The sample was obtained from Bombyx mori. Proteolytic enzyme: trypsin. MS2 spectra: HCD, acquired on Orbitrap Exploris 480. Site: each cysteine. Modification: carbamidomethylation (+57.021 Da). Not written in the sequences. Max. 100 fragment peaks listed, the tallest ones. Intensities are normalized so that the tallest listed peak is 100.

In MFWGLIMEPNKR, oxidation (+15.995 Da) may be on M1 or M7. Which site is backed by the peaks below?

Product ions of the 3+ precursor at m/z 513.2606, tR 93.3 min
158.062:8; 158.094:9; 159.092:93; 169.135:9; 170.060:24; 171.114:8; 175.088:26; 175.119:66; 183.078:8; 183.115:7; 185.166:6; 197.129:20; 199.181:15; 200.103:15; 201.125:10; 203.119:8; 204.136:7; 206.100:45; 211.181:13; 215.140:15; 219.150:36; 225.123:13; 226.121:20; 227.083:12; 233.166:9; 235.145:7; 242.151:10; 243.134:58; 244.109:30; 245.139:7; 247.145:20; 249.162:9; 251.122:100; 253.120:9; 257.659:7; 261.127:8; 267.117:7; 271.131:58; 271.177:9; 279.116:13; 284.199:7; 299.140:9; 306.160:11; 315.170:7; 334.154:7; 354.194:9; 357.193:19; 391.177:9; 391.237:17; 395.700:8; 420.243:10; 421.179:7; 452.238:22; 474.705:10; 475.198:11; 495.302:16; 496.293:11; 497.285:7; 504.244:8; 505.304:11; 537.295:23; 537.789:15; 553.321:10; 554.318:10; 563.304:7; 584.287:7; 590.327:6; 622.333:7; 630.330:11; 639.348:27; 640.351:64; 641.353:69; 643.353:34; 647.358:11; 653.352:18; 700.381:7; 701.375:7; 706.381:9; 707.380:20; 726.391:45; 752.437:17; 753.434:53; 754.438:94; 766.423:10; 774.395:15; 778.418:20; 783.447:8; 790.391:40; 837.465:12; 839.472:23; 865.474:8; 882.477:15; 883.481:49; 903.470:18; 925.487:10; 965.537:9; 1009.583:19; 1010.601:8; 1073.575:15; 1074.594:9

The residue carrying it is M7: MFWGLIM(+15.99)EPNKR. Fits M7, not M1: y(7)++ at 452.238, y(9)++ at 537.295 and y(6) at 790.391.

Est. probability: 0.99
Fragment assignments:
251.12	a(2)
159.09	imm W
175.12	y(1)
726.39	y(6)-CH4SO
790.39	y(6)
643.35	y(5)
839.47	y(7)-CH4SO
537.30	y(9)++
452.24	y(7)++
357.19	internal WGL
1009.58	y(9)-CH4SO
903.47	y(7)
1073.58	y(9)
279.12	b(2)
630.33	y(10)++
420.24	y(7)-CH4SO++
391.18	internal FWG
158.09	y(1)-NH3
395.70	y(6)++
257.66	y(4)++
497.29	y(4)-NH3
284.20	internal GLI